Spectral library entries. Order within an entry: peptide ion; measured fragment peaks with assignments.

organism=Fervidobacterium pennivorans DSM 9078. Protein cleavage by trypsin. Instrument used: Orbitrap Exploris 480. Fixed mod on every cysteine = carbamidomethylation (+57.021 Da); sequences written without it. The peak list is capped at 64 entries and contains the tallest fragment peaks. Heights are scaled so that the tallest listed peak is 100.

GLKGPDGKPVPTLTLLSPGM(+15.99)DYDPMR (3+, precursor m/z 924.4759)
926.429: 100 | 129.102: 90 | 403.212: 78 y3 | 1097.438: 68 y9 | 1033.438: 52 y9-CH4SO | 1184.470: 50 y10
1120.470: 36 y10-CH4SO | 549.222: 30 y9++ | 949.546: 28 b10 | 1297.554: 24 y11 | 738.436: 17 b15++ isotope | 1233.551: 17 y11-CH4SO
672.890: 16 b14-H2O++ isotope | 1391.724: 16 | 672.388: 15 b14-H2O++ | 226.568: 15 | 681.392: 15 b14++ | 175.119: 14 y1
737.933: 14 b15++ | 171.113: 13 b2 | 395.227: 13 PVPT internal | 143.118: 12 a2 | 169.134: 12 PV-CO internal | 568.309: 12 b6
315.130: 12 | 753.425: 12 b8 | 872.439: 12 | 1000.384: 12 y8 | 943.491: 12 | 356.230: 12 b4
1063.596: 11 | 226.535: 10 | 199.107: 10 PT internal | 735.383: 10 | 592.737: 9 y10++ | 1219.629: 9
294.180: 9 PVP internal | 728.931: 9 b15-H2O++ | 1674.971: 9 b17 | 588.307: 9 | 181.096: 8 PT-H2O internal | 681.285: 8
186.123: 8 KG internal | 838.471: 8 | 936.381: 8 y8-CH4SO | 1260.745: 8 | 723.938: 8 | 197.128: 8 PV internal
413.241: 8 PTLT internal | 136.076: 8 imm. Y | 1447.710: 7 | 455.226: 7 | 201.086: 7 | 651.340: 7
1073.555: 7 | 1062.630: 7 | 1474.851: 7 b15 | 1511.710: 7 | 1588.936: 7 b16 isotope | 794.485: 7
1220.616: 6 | 215.139: 6 TL internal | 155.081: 6 GP internal | 1587.937: 6 b16
Confidence in the match: 99%